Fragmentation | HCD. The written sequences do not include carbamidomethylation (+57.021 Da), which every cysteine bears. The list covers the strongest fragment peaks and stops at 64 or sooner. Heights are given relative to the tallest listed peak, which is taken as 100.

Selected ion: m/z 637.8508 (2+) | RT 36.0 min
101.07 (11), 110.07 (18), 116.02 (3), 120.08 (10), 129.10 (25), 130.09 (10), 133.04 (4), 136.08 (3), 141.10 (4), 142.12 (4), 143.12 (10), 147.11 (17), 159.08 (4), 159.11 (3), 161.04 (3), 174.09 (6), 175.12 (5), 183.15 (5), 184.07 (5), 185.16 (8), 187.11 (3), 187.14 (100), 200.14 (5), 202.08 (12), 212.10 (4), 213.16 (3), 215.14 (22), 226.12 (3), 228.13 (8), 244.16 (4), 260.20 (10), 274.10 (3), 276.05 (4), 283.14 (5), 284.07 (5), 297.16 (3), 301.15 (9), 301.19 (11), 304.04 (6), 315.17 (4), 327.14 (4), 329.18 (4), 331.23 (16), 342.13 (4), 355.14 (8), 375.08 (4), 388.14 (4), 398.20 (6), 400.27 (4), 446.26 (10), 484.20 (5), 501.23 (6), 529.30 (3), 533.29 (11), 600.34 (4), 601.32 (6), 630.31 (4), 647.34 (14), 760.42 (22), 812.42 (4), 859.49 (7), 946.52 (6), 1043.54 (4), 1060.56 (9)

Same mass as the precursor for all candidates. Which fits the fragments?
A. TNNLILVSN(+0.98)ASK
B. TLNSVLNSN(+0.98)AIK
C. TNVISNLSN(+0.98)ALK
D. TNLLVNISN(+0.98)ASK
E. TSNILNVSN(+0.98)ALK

Select B (TLNSVLNSN(+0.98)AIK).

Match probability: 0.99
Labelled peaks: a2 187.14; y1-H2O 129.10; y7 760.42; b2 215.14; y1 147.11; y3 331.23; y6 647.34; internal-NS 202.08; a3 301.19; y5 533.29; y4 446.26; y1-NH3 130.09; y2 260.20; internal-NSV 301.15; y10 1060.56; internal-LN 228.13; internal-VL-CO 185.16; y8 859.49; y9 946.52; b4-H2O 398.20; internal-NS-CO 174.09; internal-NSV-H2O 283.14; internal-LN-CO 200.14; internal-NS-H2O 184.07; internal-NSN(+0.98)A 388.14; y10-NH3 1043.54; y6-NH3 630.31; b8-NH3 812.42; b3 329.18; y6-H2O 2+ 315.17; internal-SV-CO 159.11; internal-SV 187.11; internal-VL 213.16; internal-SN(+0.98)A 274.10